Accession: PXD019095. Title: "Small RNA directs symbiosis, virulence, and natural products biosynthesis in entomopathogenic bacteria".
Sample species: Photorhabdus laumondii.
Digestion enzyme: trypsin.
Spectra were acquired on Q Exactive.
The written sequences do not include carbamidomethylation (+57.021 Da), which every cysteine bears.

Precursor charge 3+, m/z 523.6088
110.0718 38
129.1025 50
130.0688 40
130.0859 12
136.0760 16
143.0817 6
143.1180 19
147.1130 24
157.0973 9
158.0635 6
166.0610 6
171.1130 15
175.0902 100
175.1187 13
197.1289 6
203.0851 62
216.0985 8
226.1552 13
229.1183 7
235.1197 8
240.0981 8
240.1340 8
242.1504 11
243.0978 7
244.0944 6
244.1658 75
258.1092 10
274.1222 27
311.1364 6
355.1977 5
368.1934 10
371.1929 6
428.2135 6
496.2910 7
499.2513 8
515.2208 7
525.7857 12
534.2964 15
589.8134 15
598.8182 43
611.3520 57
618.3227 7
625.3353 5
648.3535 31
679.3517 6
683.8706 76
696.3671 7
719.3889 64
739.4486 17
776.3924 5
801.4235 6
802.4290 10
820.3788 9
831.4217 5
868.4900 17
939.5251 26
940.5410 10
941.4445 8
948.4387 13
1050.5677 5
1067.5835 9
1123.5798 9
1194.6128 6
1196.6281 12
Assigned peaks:
147.11 y1
244.17 y2
611.35 y6
739.45 y7
868.49 y8
939.53 y9
1067.58 y10
534.30 y10²⁺
1196.63 y11
598.82 y11²⁺
648.35 y12²⁺
683.87 y13²⁺
719.39 y14²⁺
203.09 b2
274.12 b3
129.10 y1-H2O
130.09 y1-NH3
226.16 y2-H2O
355.20 y3-NH3
1050.57 y10-NH3
525.79 y10-NH3²⁺
589.81 y11-H2O²⁺
941.44 b9-NH3
175.09 a2
143.08 AA internal
143.12 AV-CO internal
171.11 AV internal
229.12 VE internal
240.10 EQ-H2O internal
240.13 PAA internal
242.15 AAV internal
258.11 EQ internal
368.19 PAAQ internal
371.19 AAVE internal
428.21 AVEQ internal
940.54 y9 13C
Match: MAAVEQAEKPAAQPK
Estimated confidence: 99%
Next best: none
PTMs: none
Chemical formula: C67H113N19O22S
Calculated monoisotopic mass: 1567.8028 Da
Precursor mass error: +1.1 ppm
Matched intensity: 76%
Bonds covered: 11 of 14
Source protein: Small ribosomal subunit protein uS3 (rpsC, Q7MYF7)
Location: 211-225
Measured neutral mass: 1567.805 Da
Peptide ends: one end was not made by the enzyme
Stretches of unproven order: P10-Q13